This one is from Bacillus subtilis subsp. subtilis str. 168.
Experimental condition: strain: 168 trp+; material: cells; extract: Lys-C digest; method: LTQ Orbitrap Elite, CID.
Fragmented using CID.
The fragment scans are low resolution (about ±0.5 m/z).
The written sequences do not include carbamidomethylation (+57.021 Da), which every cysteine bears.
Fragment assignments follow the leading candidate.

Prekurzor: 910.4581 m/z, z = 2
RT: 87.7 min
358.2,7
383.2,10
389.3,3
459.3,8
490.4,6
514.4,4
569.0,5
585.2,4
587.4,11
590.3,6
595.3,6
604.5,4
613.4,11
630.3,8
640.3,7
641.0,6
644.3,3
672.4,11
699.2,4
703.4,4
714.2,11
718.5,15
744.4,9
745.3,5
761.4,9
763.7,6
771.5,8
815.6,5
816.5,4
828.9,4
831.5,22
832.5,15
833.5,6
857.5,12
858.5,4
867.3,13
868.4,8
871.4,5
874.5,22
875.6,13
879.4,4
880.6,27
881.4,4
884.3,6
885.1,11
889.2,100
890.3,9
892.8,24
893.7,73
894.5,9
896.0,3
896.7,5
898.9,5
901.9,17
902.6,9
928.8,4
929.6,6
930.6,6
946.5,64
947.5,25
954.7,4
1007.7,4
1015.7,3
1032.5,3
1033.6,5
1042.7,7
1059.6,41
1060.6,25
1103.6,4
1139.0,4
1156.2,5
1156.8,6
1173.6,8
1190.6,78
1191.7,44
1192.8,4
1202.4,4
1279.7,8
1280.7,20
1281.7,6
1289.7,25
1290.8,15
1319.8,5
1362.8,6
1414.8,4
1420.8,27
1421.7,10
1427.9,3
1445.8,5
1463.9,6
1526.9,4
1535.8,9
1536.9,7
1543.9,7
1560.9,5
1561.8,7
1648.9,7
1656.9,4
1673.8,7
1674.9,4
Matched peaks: 383.2 -> b3-17 | 389.3 -> y3 | 490.4 -> y4 | 514.4 -> b4-17 | 587.4 -> y5-17 | 604.5 -> y5 | 613.4 -> b5-17 | 630.3 -> b5 | 718.5 -> y6 | 744.4 -> b6-17 | 745.3 -> b6-17+i | 761.4 -> b6 | 832.5 -> y7 | 833.5 -> y7+i | 857.5 -> b7-17 | 858.5 -> b7-17+i | 874.5 -> b7 | 875.6 -> b7+i | 929.6 -> y8-17 | 946.5 -> y8 | 947.5 -> y8+i | 1042.7 -> y9-17 | 1059.6 -> y9 | 1060.6 -> y9+i | 1173.6 -> y10-17 | 1190.6 -> y10 | 1191.7 -> y10+i | 1289.7 -> y11 | 1290.8 -> y11+i | 1414.8 -> b12-17 | 1420.8 -> y12 | 1421.7 -> y12+i | 1535.8 -> y13 | 1536.9 -> y13+i | 1560.9 -> b13 | 1648.9 -> y14 | 1656.9 -> b14-17 | 1673.8 -> b14 | 1674.9 -> b14+i
Best candidate: (+43.01)-KIDMVMINNNNTELK, probability 0.85
Modifications: carbamylation on the N-terminus
Calculated monoisotopic mass: 1818.8968 Da
Precursor error: +2.7 ppm
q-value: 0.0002
Organism: Bacillus subtilis
Measured neutral mass: 1818.902 Da
Residues the ladder does not order: none